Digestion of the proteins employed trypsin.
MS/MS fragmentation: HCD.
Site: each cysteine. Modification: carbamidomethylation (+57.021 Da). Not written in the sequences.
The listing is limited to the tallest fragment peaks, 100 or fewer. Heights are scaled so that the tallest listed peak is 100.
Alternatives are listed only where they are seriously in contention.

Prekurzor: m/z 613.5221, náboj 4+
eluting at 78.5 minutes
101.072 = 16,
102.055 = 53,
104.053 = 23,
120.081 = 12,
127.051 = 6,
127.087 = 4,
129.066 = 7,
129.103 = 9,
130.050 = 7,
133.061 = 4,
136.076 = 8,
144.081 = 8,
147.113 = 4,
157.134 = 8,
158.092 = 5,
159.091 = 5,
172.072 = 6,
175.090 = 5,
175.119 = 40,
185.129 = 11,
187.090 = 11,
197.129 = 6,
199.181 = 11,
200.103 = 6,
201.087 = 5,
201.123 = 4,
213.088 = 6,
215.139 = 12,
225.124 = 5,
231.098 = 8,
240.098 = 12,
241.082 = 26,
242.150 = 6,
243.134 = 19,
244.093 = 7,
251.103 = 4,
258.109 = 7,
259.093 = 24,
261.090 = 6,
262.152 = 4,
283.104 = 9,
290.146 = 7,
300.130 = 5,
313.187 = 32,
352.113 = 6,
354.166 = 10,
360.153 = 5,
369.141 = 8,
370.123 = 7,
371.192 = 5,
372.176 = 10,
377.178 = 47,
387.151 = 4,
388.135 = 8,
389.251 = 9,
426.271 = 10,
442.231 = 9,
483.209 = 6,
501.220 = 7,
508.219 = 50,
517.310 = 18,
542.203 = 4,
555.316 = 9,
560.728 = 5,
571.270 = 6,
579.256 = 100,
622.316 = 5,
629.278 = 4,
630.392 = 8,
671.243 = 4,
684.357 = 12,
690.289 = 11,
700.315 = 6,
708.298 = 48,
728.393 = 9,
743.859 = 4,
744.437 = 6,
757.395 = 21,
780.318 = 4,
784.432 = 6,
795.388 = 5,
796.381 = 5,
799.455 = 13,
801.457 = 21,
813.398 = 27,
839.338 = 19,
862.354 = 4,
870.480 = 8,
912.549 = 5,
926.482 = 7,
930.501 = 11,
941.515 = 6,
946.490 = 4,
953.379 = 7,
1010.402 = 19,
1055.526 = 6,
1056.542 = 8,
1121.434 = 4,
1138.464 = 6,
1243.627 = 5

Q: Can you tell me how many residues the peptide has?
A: Length: 21 residues.

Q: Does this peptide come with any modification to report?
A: None to report.

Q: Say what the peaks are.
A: 175.12 = y_1, 290.15 = y_2, 377.18 = y_3, 508.22 = y_4, 579.26 = y_5, 708.30 = y_6, 839.34 = y_7, 953.38 = y_8, 1010.40 = y_9, 1138.46 = y_10, 185.13 = b_2, 313.19 = b_3, 426.27 = b_4, 555.32 = b_5, 684.36 = b_6, 813.40 = b_7, 926.48 = b_8, 1055.53 = b_9, 158.09 = y_1-17, 360.15 = y_3-17, 690.29 = y_6-18, 1121.43 = y_10-17, 560.73 = y_10-18(2+), 795.39 = b_7-18, 157.13 = a_2, 172.07 = internal GN, 200.10 = internal AQ, 201.09 = internal EA, 215.14 = internal LE-28, 225.12 = internal LE-18, 231.10 = internal EE-28, 240.10 = internal EQ-18, 241.08 = internal EE-18, 242.15 = internal QL, 243.13 = internal LE, 258.11 = internal EQ, 259.09 = internal EE, 261.09 = internal ME, 300.13 = internal QGN, 354.17 = internal LEE-18, 369.14 = internal EEQ-18, 370.12 = internal EEE-18, 371.19 = internal QLE, 372.18 = internal LEE, 387.15 = internal EEQ, 388.14 = internal EEE, 442.23 = internal AQLE, 501.22 = internal LEEE, 101.07 = imm(Q), 102.06 = imm(E), 104.05 = imm(M)

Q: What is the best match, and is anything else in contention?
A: IAQLEEELEEEQGNMEAMSDR
Assignment confidence: confident

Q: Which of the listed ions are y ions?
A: y1, y2, y3, y4, y5, y6, y7, y8, y9 and y10.

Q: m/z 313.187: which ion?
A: The peak at m/z 313.187 is the ion b_3, which here means the first 3 residues (IAQ), charge 1+.

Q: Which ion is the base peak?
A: m/z 579.256 is y_5: the last 5 residues (AMSDR), charge 1+.